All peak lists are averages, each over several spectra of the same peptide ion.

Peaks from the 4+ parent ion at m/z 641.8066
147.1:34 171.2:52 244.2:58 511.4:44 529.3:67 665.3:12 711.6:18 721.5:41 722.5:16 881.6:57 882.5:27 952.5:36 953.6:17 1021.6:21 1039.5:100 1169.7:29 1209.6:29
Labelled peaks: 1039.5 y10 | 881.6 y8 | 171.2 y3++ | 721.5 y7 | 952.5 y9 | 147.1 y1 | 1209.6 y12 or b23++ | 882.5 y8 isotope | 1021.6 y10-H2O | 953.6 y9 isotope | 722.5 y7 isotope
Leading candidate: EEINELGLDDQVAVSAC(+57.02)SHVGGHK
Reliability: highly likely, 90%
Could also be: -
Formula: C106H170N32O40S | Theoretical neutral mass: 2563.1973 Da | Order not fixed by the main ion series: E1-V14, S18-G21, G22-H23

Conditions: In terms of species, the sample is from Zea mays. Fragmentation used: HCD. Fragment masses are of low resolution, good to about 0.5 m/z.